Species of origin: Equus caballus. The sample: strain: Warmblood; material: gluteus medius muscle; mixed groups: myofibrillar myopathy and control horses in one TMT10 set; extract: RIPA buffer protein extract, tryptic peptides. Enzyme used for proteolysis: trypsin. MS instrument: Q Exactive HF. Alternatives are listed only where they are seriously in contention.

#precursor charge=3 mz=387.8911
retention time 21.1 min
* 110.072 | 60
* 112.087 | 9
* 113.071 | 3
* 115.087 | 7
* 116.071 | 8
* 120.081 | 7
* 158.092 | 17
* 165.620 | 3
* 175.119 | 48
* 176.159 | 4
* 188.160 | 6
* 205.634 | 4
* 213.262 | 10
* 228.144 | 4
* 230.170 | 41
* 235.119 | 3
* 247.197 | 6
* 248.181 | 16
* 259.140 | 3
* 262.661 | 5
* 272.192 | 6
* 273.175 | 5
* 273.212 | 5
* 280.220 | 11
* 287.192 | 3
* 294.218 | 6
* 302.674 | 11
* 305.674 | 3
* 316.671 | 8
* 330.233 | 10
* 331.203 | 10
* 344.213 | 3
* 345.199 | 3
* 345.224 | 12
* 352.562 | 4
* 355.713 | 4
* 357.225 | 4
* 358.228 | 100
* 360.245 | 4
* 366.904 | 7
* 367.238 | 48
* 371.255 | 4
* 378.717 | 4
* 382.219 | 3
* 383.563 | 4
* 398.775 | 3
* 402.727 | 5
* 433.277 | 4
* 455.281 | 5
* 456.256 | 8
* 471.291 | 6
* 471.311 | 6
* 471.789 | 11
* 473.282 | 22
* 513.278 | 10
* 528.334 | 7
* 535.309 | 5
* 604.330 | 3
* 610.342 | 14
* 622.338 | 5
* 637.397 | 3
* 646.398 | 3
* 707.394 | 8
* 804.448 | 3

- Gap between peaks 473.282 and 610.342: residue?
  It works out to 137.060, which fits histidine (H) (residue mass 137.059).

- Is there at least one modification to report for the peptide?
  The answer is yes: a TMT 6/10/11-plex tag on the N-terminus.

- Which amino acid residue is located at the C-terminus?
  The residue is arginine (R).

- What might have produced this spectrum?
  (tmt)-QPPHQGLR [firm, 99%]

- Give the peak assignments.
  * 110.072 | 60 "imm H"
* 112.087 | 9 "imm R-NH3"
* 113.071 | 3 "?"
* 115.087 | 7 "?"
* 116.071 | 8 "?"
* 120.081 | 7 "?"
* 158.092 | 17 "y1-NH3"
* 165.620 | 3 "?"
* 175.119 | 48 "y1"
* 176.159 | 4 "?"
* 188.160 | 6 "?"
* 205.634 | 4 "?"
* 213.262 | 10 "?"
* 228.144 | 4 "?"
* 230.170 | 41 "cleaved tag"
* 235.119 | 3 "int. PH"
* 247.197 | 6 "?"
* 248.181 | 16 "?"
* 259.140 | 3 "?"
* 262.661 | 5 "?"
* 272.192 | 6 "?"
* 273.175 | 5 "?"
* 273.212 | 5 "?"
* 280.220 | 11 "?"
* 287.192 | 3 "?"
* 294.218 | 6 "?"
* 302.674 | 11 "?"
* 305.674 | 3 "y5++"
* 316.671 | 8 "?"
* 330.233 | 10 "a1"
* 331.203 | 10 "?"
* 344.213 | 3 "?"
* 345.199 | 3 "b4++"
* 345.224 | 12 "y3"
* 352.562 | 4 "?"
* 355.713 | 4 "?"
* 357.225 | 4 "?"
* 358.228 | 100 "b1"
* 360.245 | 4 "?"
* 366.904 | 7 "?"
* 367.238 | 48 "?"
* 371.255 | 4 "?"
* 378.717 | 4 "?"
* 382.219 | 3 "parent-NH3+++"
* 383.563 | 4 "?"
* 398.775 | 3 "?"
* 402.727 | 5 "y7++"
* 433.277 | 4 "?"
* 455.281 | 5 "b2"
* 456.256 | 8 "y4-NH3"
* 471.291 | 6 "?"
* 471.311 | 6 "?"
* 471.789 | 11 "?"
* 473.282 | 22 "y4"
* 513.278 | 10 "?"
* 528.334 | 7 "?"
* 535.309 | 5 "b3-NH3"
* 604.330 | 3 "?"
* 610.342 | 14 "y5"
* 622.338 | 5 "?"
* 637.397 | 3 "?"
* 646.398 | 3 "?"
* 707.394 | 8 "y6"
* 804.448 | 3 "y7"